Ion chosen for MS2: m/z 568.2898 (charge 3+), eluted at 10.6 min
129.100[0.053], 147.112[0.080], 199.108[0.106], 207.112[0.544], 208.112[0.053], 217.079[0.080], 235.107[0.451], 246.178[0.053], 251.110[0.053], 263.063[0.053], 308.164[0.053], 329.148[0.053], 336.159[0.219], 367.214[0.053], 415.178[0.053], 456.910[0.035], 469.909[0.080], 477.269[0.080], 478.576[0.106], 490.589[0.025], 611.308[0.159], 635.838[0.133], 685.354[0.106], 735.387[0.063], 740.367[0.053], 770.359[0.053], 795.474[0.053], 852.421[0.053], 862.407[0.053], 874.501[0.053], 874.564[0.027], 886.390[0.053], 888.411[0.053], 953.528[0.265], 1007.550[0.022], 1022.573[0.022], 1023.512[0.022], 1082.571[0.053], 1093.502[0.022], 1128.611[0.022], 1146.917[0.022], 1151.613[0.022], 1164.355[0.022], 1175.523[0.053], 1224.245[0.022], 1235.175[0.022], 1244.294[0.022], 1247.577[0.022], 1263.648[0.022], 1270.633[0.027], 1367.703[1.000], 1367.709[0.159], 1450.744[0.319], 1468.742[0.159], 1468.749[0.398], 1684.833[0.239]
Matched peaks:
m/z 147.112: y1
m/z 246.178: y2
m/z 953.528: y8
m/z 477.269: y8²⁺
m/z 1082.571: y9
m/z 1270.633: y11
m/z 635.838: y11²⁺
m/z 1367.709: y12
m/z 1468.749: y13
m/z 235.107: b2
m/z 336.159: b3
m/z 129.100: y1-H2O
m/z 1450.744: y13-H2O
m/z 770.359: b14-NH3²⁺
m/z 207.112: a2
m/z 308.164: a3
m/z 199.108: internal TP
m/z 415.178: internal PTSE
Best candidate: SFTPTSEPYGRPHVK (0.99)
PTMs: none
Molecular formula: C77H115N21O23
Calculated mass: 1701.8475 Da
Error: +0.1 ppm
Intensity explained: 50%
Bonds covered: 7 of 14
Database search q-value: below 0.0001
Neutral mass: 1701.848 Da
Order not fixed by the main ion series: S1-F2, T5-S6, P8-H13

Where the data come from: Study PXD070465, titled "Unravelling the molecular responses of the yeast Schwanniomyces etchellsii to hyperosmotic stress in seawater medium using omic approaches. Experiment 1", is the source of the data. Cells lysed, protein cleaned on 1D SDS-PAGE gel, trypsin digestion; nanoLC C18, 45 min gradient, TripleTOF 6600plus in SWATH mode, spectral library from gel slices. Recorded for this sample: organism: Schwanniomyces etchellsii; strain: CECT 11406; material: yeast cells. The proteins were cleaved with trypsin. Recorded on TripleTOF 6600+.